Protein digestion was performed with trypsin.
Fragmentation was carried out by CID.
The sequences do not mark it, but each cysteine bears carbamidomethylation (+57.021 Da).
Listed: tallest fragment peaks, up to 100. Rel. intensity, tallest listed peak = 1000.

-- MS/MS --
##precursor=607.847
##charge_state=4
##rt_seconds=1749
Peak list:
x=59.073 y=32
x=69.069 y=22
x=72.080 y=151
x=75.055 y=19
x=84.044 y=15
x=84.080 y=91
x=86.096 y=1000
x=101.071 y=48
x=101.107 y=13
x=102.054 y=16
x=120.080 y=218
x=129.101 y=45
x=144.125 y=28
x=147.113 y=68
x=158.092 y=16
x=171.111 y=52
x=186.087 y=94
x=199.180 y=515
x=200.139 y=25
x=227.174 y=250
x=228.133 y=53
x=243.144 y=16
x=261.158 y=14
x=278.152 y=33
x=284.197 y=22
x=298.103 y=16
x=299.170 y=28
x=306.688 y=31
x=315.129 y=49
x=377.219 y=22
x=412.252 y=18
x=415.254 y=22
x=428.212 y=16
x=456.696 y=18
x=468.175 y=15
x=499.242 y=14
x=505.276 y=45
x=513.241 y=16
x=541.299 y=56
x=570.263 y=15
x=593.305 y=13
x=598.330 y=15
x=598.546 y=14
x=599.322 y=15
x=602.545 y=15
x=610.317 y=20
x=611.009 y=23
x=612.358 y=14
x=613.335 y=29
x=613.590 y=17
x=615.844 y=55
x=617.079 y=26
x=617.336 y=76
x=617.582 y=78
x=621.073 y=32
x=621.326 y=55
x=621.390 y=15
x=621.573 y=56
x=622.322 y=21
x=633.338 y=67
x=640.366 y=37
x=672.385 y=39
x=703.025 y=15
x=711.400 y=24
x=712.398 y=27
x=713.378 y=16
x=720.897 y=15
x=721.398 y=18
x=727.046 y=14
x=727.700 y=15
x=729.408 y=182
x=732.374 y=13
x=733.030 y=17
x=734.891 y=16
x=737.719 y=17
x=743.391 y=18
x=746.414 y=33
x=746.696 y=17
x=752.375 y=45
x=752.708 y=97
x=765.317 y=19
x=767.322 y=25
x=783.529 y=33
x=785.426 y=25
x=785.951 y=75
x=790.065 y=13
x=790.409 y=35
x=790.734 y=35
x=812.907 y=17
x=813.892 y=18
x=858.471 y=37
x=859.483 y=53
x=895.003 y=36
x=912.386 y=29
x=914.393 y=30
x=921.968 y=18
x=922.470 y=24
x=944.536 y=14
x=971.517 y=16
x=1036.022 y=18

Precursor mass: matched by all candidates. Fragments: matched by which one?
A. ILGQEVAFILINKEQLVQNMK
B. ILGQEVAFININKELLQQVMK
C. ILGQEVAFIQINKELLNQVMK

Choose B, ILGQEVAFININKELLQQVMK.

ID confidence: very high
Peak annotations: imm. V = 72.080, imm. E-H2O = 84.044, imm. K-NH3 = 84.080, imm. L/I = 86.096, imm. Q = 101.071, imm. K = 101.107, imm. E = 102.054, imm. F = 120.080, y1-H2O = 129.101, y1 = 147.113, internal-GQ-CO = 158.092, internal-LG = 171.111, internal-GQ = 186.087, a2 = 199.180, internal-IN-CO = 200.139, b2 = 227.174, internal-IN = 228.133, internal-NK = 243.144, internal-FI = 261.158, y2 = 278.152, b3 = 284.197, internal-LGQ = 299.170, internal-GQE = 315.129, y3 = 377.219, b4 = 412.252, internal-LGQE = 428.212, y4 = 505.276, b5 = 541.299, y10^2 = 615.844, y5 = 633.338, b6 = 640.366, y11^2 = 672.385, b7 = 711.400, b13-NH3^2 = 712.398, y12-NH3^2 = 720.897, y12-NH3^2 M+1 = 721.398, y12^2 = 729.408, y6 = 746.414, b14^2 = 785.426, y13^2 = 785.951, b8 = 858.471, y14^2 = 859.483, y15^2 = 895.003, y16^2 = 944.536, y8-NH3 = 971.517